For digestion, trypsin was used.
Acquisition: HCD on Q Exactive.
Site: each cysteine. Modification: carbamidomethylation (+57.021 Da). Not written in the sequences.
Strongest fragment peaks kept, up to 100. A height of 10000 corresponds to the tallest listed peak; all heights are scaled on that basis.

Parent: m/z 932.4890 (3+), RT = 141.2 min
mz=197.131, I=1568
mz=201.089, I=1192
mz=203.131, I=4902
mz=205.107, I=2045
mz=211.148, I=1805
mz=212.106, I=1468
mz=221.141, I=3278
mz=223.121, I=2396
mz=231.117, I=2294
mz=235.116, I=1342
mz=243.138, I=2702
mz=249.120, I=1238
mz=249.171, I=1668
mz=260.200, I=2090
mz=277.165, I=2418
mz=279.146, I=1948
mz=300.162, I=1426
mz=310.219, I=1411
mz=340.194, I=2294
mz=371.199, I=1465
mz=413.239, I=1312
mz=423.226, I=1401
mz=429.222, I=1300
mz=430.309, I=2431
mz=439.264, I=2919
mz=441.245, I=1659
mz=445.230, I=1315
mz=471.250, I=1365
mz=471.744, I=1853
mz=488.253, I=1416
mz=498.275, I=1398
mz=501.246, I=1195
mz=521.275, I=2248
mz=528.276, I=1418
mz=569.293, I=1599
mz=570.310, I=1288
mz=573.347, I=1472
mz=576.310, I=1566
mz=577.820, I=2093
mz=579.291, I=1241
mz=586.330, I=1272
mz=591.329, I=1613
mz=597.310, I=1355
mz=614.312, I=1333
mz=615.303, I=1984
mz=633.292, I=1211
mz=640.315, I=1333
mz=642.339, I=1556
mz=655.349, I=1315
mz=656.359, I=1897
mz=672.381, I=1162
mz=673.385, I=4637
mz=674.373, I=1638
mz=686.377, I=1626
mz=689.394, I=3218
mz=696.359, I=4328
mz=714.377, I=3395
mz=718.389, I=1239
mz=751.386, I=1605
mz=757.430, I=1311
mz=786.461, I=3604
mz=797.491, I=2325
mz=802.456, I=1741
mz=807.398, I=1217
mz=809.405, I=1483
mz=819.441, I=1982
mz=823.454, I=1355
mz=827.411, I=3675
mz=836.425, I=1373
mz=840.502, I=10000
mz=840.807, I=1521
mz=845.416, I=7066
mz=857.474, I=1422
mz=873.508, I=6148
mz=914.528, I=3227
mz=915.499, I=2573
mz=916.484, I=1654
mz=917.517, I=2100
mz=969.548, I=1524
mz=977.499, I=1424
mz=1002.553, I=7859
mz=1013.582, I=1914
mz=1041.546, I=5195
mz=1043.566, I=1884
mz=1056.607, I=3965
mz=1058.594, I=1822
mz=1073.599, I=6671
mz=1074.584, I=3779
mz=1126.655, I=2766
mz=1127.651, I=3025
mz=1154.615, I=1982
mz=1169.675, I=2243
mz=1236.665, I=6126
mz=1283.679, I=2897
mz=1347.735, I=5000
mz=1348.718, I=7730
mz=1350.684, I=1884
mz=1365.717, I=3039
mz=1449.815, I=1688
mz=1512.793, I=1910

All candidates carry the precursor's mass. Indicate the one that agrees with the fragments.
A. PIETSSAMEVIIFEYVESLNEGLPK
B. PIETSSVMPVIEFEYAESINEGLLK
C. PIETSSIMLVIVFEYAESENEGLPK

Answer: B

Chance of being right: 99%
Peaks accounted for:
260.200 → y2
430.309 → y4
673.385 → y6
873.508 → y8
1002.553 → y9
1073.599 → y10
1236.665 → y11
1365.717 → y12
1512.793 → y13
211.148 → b2
340.194 → b3
441.245 → b4
528.276 → b5
615.303 → b6
714.377 → b7
845.416 → b8
1041.546 → b10
1154.615 → b11
1283.679 → b12
656.359 → y6-NH3
423.226 → b4-H2O
696.359 → b7-H2O
827.411 → b8-H2O
686.377 → a7
300.162 → int EGL
310.219 → int PVI
439.264 → int PVIE
586.330 → int PVIEF